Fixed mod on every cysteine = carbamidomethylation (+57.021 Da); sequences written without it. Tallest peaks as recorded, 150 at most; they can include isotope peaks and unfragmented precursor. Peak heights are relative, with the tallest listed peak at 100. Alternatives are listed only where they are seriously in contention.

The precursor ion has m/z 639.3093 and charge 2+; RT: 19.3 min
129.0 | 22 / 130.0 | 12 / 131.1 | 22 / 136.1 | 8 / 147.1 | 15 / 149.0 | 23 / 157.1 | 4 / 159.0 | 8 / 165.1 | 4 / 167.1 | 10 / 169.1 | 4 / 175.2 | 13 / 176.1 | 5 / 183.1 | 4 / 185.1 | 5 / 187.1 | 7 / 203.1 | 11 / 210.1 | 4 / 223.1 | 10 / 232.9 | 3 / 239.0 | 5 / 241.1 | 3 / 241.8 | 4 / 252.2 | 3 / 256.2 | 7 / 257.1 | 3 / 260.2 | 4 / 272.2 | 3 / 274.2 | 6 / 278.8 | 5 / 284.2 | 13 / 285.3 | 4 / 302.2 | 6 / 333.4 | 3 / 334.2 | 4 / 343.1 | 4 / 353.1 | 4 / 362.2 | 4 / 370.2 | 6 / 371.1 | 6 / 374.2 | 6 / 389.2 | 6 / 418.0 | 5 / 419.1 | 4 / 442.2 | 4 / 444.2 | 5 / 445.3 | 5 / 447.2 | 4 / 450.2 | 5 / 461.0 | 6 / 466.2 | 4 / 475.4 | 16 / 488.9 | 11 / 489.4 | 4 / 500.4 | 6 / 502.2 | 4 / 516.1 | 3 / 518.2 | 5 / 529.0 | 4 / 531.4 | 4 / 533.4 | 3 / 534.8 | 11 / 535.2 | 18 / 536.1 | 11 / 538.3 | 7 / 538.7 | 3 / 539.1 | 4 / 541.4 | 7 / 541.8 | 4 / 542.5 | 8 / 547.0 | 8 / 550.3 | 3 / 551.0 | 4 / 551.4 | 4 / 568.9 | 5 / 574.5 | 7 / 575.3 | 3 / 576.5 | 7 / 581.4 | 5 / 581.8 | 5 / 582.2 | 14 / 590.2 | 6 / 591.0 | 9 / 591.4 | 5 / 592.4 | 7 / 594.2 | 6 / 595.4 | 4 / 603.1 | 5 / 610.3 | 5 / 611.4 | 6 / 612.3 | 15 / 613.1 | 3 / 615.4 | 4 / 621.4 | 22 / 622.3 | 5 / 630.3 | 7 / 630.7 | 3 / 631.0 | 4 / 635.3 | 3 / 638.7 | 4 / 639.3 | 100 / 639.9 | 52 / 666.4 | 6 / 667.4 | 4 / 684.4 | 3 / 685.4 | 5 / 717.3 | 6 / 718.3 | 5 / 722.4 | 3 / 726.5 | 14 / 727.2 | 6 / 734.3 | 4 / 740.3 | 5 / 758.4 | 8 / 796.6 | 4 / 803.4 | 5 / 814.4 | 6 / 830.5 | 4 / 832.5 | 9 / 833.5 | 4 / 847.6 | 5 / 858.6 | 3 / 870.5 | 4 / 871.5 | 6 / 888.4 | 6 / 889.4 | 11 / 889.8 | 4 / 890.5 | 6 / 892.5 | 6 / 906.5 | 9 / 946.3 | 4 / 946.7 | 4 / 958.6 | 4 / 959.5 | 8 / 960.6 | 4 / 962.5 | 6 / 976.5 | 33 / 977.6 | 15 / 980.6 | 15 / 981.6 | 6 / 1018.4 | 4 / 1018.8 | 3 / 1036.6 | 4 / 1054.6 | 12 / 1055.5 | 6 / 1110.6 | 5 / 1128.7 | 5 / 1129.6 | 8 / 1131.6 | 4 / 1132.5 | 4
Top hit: N(+0.98)SVSYNHTNIK 0.98
Chemical formula: C54H84N16O20; Calculated monoisotopic mass: 1276.6048 Da; Explained intensity: 24%; Backbone bonds with an ion: 9 of 10; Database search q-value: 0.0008; Taxon: Mus musculus
Annotated peaks: y(8) at 976.5, y(1)-H2O at 129.0, b(5)-NH3 at 535.2, y(4) at 475.4, y(5) at 612.3, y(1) at 147.1, y(8) isotope at 977.6, y(6) at 726.5, a(2) at 175.2, b(3)-H2O at 284.2, y(8)++ at 488.9, y(7) at 889.4, b(2) at 203.1, immonium Y at 136.1, precursor-H2O++ at 630.3, a(3) at 274.2, b(6) at 666.4, b(3) at 302.2, b(4) at 389.2, y(3) at 374.2, b(2)-H2O at 185.1, b(7) at 803.4, y(2) at 260.2, b(10) at 1131.6, b(9) at 1018.4, y(5) isotope at 613.1

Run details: Species: Mus musculus. The sample: strain: embryonic stem cells; material: nuclear extract; genotype: FLAG-BMAL1 expressing; treatment: anti-FLAG immunoprecipitation; extract: anti-FLAG pull-down, on-bead tryptic digest. The protein sample was treated with trypsin for digestion. The instrument was LTQ Orbitrap, and the fragmentation method was HCD. Expect fragment mass errors of up to 0.5 m/z.